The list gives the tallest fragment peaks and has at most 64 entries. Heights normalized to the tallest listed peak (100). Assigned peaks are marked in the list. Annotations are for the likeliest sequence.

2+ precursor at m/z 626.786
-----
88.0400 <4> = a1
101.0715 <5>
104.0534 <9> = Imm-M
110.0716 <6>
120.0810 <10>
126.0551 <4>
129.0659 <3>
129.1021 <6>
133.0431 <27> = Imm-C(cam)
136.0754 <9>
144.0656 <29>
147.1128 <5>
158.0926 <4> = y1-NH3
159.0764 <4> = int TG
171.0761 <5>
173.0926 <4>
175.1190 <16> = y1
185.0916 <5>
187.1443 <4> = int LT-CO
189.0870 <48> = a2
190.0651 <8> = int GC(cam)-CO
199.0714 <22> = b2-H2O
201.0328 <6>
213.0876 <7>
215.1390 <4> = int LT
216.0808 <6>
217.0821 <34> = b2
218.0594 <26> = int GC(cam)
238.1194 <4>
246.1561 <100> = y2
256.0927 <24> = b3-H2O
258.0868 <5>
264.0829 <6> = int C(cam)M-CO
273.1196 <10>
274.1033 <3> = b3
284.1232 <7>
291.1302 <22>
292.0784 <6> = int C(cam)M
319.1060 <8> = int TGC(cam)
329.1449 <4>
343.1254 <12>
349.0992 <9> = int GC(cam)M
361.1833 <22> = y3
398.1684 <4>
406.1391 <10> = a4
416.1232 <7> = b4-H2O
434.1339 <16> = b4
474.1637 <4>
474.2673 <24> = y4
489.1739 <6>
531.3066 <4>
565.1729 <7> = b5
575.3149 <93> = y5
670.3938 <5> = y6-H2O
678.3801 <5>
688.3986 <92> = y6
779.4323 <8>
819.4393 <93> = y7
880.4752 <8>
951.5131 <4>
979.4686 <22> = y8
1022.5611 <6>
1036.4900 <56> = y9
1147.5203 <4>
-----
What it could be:
1. DTGC(cam)MLTLDAR (99%)
Formula: C49H85N15O19S2 | Calculated monoisotopic mass: 1251.5588 Da | Matched intensity: 78% | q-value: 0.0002 | Neutral mass: 1251.557 Da | Order not shown by the fragments: D1-T2

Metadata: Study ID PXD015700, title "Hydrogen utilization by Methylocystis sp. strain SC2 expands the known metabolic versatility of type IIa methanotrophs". Organism of origin: Methylocystis hydrogenophila. The sample: strain: SC2; material: cells. Proteolytic enzyme: trypsin. The measurements were made on Q Exactive.